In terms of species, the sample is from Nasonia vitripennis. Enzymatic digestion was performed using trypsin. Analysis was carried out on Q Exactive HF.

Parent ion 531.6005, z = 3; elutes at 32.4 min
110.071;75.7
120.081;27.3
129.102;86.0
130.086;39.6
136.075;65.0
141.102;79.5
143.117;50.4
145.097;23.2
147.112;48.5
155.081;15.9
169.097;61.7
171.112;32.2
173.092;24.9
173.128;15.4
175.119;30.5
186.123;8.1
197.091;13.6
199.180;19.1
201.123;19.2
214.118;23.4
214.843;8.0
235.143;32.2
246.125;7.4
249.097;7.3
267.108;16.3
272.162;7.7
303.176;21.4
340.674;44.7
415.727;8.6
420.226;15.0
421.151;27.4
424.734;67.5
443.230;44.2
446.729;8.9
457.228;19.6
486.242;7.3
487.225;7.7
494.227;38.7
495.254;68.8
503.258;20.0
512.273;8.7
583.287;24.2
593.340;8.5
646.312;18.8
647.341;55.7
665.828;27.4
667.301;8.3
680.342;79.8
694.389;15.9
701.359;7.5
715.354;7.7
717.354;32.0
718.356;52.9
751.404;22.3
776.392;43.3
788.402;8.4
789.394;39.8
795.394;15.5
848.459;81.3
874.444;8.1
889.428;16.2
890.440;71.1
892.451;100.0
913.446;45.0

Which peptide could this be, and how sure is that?
YVLRDEHPYC[Carbamidomethyl]IK
Certainty: 0.99

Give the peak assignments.
147.11	y1
420.23	y3
583.29	y4
680.34	y5
340.67	y5(2+)
665.83	y10(2+)
647.34	b5
776.39	b6
913.45	b7
457.23	b7(2+)
667.30	b10(2+)
129.10	y1-H2O
130.09	y1-NH3
235.14	a2
421.15	internal PYC[Carbamidomethyl]
110.07	H immonium
136.08	Y immonium
Probable co-eluting peptide: AVTAADLDGAR (2+), giving b2 171.11, y1 175.12, y3 303.18, y6 646.31, y7 717.35, y9 889.43